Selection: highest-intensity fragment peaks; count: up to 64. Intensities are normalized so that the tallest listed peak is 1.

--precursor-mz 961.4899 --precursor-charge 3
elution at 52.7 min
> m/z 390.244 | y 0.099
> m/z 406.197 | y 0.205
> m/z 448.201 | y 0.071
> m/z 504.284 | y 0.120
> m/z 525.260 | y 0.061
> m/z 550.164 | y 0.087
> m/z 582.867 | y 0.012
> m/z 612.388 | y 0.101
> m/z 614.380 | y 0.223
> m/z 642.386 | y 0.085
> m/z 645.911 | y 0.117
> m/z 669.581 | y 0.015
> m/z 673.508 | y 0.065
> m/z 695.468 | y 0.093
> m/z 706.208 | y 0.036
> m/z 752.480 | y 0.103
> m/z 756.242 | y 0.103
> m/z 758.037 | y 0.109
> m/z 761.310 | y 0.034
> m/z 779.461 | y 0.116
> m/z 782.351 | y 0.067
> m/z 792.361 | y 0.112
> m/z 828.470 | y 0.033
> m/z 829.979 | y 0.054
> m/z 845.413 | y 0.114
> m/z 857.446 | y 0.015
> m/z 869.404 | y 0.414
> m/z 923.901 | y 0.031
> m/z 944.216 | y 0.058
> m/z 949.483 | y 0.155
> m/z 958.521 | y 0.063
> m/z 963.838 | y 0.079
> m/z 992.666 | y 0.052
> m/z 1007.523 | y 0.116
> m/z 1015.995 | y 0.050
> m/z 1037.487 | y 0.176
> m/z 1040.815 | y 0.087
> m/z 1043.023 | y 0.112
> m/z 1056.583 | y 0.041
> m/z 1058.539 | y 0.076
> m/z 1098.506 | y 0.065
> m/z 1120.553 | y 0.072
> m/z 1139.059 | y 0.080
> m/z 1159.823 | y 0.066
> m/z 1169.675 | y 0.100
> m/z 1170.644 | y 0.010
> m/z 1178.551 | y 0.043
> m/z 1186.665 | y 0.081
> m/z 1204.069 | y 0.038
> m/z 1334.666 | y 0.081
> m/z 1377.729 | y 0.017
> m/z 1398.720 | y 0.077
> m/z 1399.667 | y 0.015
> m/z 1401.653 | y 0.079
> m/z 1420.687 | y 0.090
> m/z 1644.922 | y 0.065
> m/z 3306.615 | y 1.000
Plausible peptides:
* YILNPINEVIINSSTNDISYVNSGDK (probable)
Modified residues: none
Formula: C126H200N32O45
Precursor error: +4.6 ppm
Share of listed intensity explained: 20%
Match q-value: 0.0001
Protein: TonB-dependent receptor (Fjoh_0545, A5FMJ2)
Position in protein: 720-745
Organism: Flavobacterium johnsoniae
Assignments:
390.244 → b3
406.197 → y4
504.284 → b4
792.361 → y15-NH3^2
828.470 → b7
869.404 → y8
1056.583 → b9
1169.675 → b10
1399.667 → y13

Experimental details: organism=Flavobacterium johnsoniae. Proteolysis was carried out with trypsin. Instrument | timsTOF Pro.